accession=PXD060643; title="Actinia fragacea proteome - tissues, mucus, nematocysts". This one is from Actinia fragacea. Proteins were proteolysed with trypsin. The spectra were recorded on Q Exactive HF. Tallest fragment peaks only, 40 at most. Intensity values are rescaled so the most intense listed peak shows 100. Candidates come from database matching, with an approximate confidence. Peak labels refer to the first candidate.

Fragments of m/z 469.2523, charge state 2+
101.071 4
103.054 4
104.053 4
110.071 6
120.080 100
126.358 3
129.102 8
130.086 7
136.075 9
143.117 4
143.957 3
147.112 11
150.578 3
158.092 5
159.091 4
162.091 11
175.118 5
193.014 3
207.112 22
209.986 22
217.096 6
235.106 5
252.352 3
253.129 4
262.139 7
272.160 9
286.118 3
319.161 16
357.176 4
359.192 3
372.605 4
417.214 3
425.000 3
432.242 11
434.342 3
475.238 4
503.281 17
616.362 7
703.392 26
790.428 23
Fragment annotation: {"120.080": "imm. F", "129.102": "y1-H2O", "130.086": "y1-NH3", "147.112": "y1", "207.112": "a2", "217.096": "b2-H2O", "235.106": "b2", "262.139": "y2", "272.160": "int SLA", "319.161": "y3", "357.176": "int ALGD", "359.192": "int SSLA", "417.214": "b4-H2O", "432.242": "y4", "503.281": "y5", "616.362": "y6", "703.392": "y7", "790.428": "y8"}
Proposed peptide: FSSLALGDK [near certain, 99%]
Share of listed intensity explained: 72% | Protein: Uncharacterized protein LOC116300680 isoform X1 (LOC116300680, A0A6P8IFD1) | Position in protein: 2833-2841 | Precursor neutral mass: 936.490 Da